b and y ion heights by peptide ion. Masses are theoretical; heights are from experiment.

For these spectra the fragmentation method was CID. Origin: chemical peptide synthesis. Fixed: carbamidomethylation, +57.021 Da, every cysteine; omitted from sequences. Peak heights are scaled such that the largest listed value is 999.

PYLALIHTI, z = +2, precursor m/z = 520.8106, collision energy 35
233.1496 -- 754 [y2]
261.1234 -- 775 [b2]
370.2085 -- 449 [y3]
374.2074 -- 632 [b3]
390.7525 -- 571 [y7^2]
404.7394 -- 122 [b7^2]
445.2445 -- 285 [b4]
455.2633 -- 714 [b8^2]
483.2926 -- 326 [y4]
558.3286 -- 326 [b5]
596.3766 -- 326 [y5]
667.4138 -- 632 [y6]
671.4127 -- 347 [b6]
780.4978 -- 999 [y7]
808.4716 -- 184 [b7]
909.5193 -- 61 [b8]
943.5612 -- 122 [y8]

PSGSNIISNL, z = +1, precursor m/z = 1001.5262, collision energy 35
329.1456 -- 40 [b4]
443.1885 -- 180 [b5]
446.2609 -- 50 [y4]
556.2725 -- 709 [b6]
559.3450 -- 20 [y5]
669.3566 -- 999 [b7]
673.3879 -- 10 [y6]
756.3887 -- 400 [b8]
817.4414 -- 170 [y8]
870.4316 -- 749 [b9]
904.4734 -- 70 [y9]

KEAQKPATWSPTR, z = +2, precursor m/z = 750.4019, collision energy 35
258.1448 -- 20 [b2]
329.1819 -- 30 [b3]
373.2194 -- 20 [y3]
377.2163 -- 10 [b7^2]
457.2405 -- 30 [b4]
460.2514 -- 70 [y4]
522.2853 -- 30 [y9^2]
585.3355 -- 270 [b5]
586.3146 -- 60 [y10^2]
621.8331 -- 80 [y11^2]
646.3307 -- 60 [y5]
686.3544 -- 240 [y12^2]
818.4155 -- 30 [y7]
854.4730 -- 10 [b8]
915.4683 -- 999 [y8]
1040.5524 -- 20 [b9]
1043.5632 -- 130 [y9]
1127.5844 -- 20 [b10]
1171.6218 -- 30 [y10]
1242.6589 -- 60 [y11]
1371.7015 -- 10 [y12]

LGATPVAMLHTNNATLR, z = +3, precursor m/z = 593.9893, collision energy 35
242.1499 -- 20 [b3]
343.1976 -- 70 [b4]
463.7438 -- 10 [y8^2]
520.2858 -- 10 [y9^2]
585.8060 -- 10 [y10^2]
621.3246 -- 40 [y11^2]
670.8588 -- 30 [y12^2]
719.3852 -- 999 [y13^2]
769.9090 -- 150 [y14^2]
789.4213 -- 20 [y7]
805.4276 -- 170 [y15^2]
833.9383 -- 200 [y16^2]

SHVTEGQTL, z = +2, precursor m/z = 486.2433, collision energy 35
225.0982 -- 70 [b2]
233.1496 -- 619 [y2]
306.1428 -- 10 [b6^2]
324.1666 -- 100 [b3]
361.2082 -- 40 [y3]
370.1721 -- 30 [b7^2]
418.2296 -- 70 [y4]
420.6960 -- 959 [b8^2]
425.2143 -- 90 [b4]
547.2722 -- 70 [y5]
554.2569 -- 200 [b5]
611.2784 -- 50 [b6]
648.3199 -- 70 [y6]
739.3369 -- 999 [b7]
747.3883 -- 30 [y7]
840.3846 -- 519 [b8]

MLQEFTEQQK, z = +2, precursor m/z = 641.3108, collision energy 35
245.1318 -- 150 [b2]
275.1714 -- 80 [y2]
373.1904 -- 270 [b3]
390.6980 -- 60 [y6^2]
403.2299 -- 190 [y3]
502.2330 -- 410 [b4]
519.2485 -- 999 [y8^2]
532.2725 -- 440 [y4]
575.7906 -- 240 [y9^2]
633.3203 -- 919 [y5]
649.3014 -- 80 [b5]
750.3491 -- 220 [b6]
780.3887 -- 749 [y6]
879.3917 -- 170 [b7]
909.4312 -- 929 [y7]
1007.4503 -- 170 [b8]
1037.4899 -- 559 [y8]
1135.5088 -- 210 [b9]
1150.5739 -- 40 [y9]